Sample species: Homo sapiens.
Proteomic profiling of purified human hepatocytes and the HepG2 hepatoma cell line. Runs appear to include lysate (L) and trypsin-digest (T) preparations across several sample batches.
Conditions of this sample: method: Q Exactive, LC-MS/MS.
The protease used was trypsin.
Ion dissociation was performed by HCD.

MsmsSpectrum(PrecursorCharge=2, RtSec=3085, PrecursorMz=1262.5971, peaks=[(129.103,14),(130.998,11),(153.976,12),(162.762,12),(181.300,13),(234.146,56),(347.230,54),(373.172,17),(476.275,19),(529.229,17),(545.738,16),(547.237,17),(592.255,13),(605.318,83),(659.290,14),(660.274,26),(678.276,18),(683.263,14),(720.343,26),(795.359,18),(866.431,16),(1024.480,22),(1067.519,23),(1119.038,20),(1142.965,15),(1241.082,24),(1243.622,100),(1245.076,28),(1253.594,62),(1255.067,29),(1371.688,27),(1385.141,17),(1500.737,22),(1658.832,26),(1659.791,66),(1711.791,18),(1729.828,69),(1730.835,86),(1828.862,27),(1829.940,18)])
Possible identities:
  TSTTSSMVASAEQPRGNVDEELSK	strong
Mods: none
Theoretical neutral mass: 2523.1759 Da
Mass error: +1.5 ppm
Share of listed intensity explained: 64%
From protein: Protein phosphatase inhibitor 2 (PPP1R2, P41236)
Neutral mass: 2523.180 Da
Order taken from the database: T1-T4, S5-V8, S10-A11, P14-V18, S23-K24
Assignments: 129.10 (y1-H2O); 234.15 (y2); 347.23 (y3); 373.17 (b4-H2O); 476.28 (y4); 547.24 (b6-H2O); 605.32 (y5); 678.28 (b7-H2O); 720.34 (y6); 795.36 (b8); 1024.48 (b11); 1067.52 (y20^2+); 1243.62 (y11); 1253.59 (precursor-H2O^2+); 1371.69 (y12); 1500.74 (y13); 1658.83 (y15); 1729.83 (y16); 1730.84 (y16 M+1)